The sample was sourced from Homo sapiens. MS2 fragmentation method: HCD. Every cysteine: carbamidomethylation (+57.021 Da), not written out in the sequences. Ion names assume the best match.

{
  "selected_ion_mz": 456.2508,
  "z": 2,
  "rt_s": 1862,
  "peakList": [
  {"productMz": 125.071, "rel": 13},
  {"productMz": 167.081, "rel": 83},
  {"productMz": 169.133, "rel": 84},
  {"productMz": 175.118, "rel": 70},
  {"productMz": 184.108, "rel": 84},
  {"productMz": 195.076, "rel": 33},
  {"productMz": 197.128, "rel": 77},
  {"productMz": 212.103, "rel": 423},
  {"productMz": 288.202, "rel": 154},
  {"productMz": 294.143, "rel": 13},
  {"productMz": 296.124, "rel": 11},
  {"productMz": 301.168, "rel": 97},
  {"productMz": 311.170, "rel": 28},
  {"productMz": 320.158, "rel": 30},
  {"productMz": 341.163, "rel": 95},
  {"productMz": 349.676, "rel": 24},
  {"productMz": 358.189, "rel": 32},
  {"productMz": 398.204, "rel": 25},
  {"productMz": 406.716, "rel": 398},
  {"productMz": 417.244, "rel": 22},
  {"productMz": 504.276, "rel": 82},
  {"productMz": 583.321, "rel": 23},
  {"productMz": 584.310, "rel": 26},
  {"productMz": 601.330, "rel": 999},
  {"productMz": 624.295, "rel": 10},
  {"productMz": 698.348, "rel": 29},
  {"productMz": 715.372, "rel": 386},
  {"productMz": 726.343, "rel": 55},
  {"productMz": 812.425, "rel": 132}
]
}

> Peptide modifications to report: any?
No, there is none to report.

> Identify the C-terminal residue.
Arginine, R.

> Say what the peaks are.
y_1 +R = 175.118, y_2 +L = 288.202, y_3 +E = 417.244, y_4 +S = 504.276, y_5 +P = 601.330, y_5 2+ = 301.168, y_6 +N = 715.372, y_6 2+ = 358.189, y_7 +P = 812.425, y_7 2+ = 406.716, b_2 +VP = 197.128, b_3 +N = 311.170, b_6 +PSE = 624.295, y_5-H2O = 583.321, y_6-NH3 = 698.348, y_6-NH3 2+ = 349.676, y_7-NH3 2+ = 398.204, b_3-NH3 = 294.143, a_2 = 169.133, internal-PN-CO = 184.108, internal-PN = 212.103

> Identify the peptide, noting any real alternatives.
VPNPSELR
Probability correct: 99%